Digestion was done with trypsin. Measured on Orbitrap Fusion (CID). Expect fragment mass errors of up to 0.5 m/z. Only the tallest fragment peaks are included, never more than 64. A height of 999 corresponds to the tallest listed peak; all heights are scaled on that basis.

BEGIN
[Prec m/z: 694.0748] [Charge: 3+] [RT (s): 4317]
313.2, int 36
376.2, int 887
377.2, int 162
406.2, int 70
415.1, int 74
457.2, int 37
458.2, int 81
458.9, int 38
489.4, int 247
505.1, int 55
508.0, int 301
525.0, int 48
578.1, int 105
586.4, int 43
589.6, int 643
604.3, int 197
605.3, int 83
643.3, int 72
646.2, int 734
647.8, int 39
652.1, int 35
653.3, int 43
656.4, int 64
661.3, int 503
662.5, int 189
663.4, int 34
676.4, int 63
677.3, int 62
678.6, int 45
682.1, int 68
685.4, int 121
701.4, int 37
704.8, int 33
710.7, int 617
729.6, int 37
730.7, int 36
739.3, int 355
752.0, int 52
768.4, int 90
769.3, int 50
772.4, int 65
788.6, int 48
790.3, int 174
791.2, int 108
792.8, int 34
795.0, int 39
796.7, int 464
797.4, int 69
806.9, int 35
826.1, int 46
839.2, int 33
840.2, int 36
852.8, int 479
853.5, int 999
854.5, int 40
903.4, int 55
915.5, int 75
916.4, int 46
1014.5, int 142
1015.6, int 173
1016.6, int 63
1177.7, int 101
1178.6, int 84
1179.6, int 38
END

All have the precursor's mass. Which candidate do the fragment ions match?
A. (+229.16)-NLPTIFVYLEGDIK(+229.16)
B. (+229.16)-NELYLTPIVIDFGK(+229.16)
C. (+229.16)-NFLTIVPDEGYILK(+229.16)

Option: A; peptide: (+229.16)-NLPTIFVYLEGDIK(+229.16). In terms of matched b and y ions, the counts are 12 for A, 2 for B and 6 for C.

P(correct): 0.99
Explained peaks:
376.2  y1+
646.2  b9++
589.6  b8++
710.7  b10++
661.3  y4+
852.8  b13++
796.7  b12++
739.3  b11++
508.0  b7++
489.4  y2+
604.3  y3+
662.5  y4+ isotope
790.3  y5+
377.2  y1+ isotope
1014.5  b7+
791.2  y5+ isotope
1177.7  b8+
768.4  b5+
1178.6  b8+ isotope
605.3  y3+ isotope
458.2  b6++
915.5  b6+
772.4  y5-H2O+
903.4  y6+
769.3  b5+ isotope
916.4  b6+ isotope
586.4  y3-H2O+
457.2  b2+
701.4  b10-H2O++